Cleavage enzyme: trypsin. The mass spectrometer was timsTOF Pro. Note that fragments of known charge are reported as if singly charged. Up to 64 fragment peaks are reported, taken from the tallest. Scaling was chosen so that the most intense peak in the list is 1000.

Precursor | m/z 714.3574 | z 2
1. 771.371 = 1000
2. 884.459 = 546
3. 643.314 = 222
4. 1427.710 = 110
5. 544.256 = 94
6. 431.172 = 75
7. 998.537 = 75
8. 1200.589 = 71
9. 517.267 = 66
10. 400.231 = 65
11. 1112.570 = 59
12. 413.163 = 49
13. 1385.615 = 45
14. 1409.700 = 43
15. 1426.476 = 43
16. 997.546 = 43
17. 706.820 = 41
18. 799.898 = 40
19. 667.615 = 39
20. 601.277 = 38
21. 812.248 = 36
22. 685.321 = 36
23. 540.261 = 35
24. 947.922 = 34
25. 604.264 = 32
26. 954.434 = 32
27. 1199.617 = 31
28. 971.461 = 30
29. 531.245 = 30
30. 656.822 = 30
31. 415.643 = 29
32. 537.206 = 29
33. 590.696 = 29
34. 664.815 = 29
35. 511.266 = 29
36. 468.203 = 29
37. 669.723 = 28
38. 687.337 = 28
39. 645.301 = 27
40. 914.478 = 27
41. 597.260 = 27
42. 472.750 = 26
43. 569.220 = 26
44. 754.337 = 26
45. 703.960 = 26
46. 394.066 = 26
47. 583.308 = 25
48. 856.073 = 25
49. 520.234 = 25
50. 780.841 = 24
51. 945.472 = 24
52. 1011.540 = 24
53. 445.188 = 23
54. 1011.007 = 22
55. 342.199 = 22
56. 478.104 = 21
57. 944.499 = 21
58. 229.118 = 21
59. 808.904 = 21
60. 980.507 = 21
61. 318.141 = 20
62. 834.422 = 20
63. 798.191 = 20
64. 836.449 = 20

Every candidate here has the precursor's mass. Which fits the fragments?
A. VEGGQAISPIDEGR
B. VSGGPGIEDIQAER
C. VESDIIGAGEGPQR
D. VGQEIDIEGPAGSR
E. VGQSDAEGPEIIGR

It's C: VESDIIGAGEGPQR. Count the b and y ions that match: 3 for A, 1 for B, 12 for C, 1 for D and 1 for E.

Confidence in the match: confident
Peak identities: b2 (229.118), DII internal (342.199), y3 (400.231), b4-18 (413.163), b4 (431.172), b5 (544.256), y6 (643.314), y13^2+ (664.815), y8-17 (754.337), y8 (771.371), y9 (884.459), b10 (971.461), y10-17 (980.507), y10 (997.546), y11 (1112.570), y12 (1199.617), p (1427.710)